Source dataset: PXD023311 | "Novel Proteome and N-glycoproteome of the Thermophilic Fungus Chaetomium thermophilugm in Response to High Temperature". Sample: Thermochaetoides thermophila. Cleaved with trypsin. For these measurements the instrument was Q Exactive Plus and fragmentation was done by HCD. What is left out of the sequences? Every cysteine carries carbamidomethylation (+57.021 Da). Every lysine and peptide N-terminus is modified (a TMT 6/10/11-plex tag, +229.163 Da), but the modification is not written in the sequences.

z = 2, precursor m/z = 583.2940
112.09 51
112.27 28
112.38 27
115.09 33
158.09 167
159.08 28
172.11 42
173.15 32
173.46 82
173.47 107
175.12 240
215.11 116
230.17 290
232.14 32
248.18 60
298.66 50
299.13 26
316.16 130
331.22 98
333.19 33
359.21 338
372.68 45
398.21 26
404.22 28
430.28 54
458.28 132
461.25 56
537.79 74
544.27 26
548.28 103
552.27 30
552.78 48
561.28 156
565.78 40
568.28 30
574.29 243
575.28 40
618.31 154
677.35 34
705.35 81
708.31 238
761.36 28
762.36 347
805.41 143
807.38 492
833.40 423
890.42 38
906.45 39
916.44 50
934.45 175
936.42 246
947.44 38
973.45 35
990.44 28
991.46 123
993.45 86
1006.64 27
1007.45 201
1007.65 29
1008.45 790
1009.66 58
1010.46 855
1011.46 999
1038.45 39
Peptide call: EVCSGATGR
How sure: 0.99
Mods: only the fixed ones | Matched intensity: 49% | Backbone bonds with an ion: 8 of 8 | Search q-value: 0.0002 | From protein: FAD dependent oxidoreductase domain-containing protein (CTHT_0051260, G0SDC2) | Residues: 99-107 | Protein's organism: Chaetomium thermophilum | Neutral mass: 1164.573 Da | Residues the ladder does not order: none
Peaks accounted for: 112.09: Imm-R-NH3 | 158.09: y1-NH3 | 159.08: internal-TG | 175.12: y1 | 215.11: y2-NH3 | 230.17: intact tag | 232.14: y2 | 316.16: y3-NH3 | 331.22: a1 | 333.19: y3 | 359.21: b1 | 404.22: y4 | 430.28: a2 | 458.28: b2 | 461.25: y5 | 548.28: y6 | 574.29: parent-H2O++ | 618.31: b3 | 677.35: a4 | 705.35: b4 | 708.31: y7 | 762.36: b5 | 805.41: a6 | 807.38: y8 | 833.40: b6 | 906.45: a7 | 916.44: b7-H2O | 934.45: b7 | 973.45: b8-H2O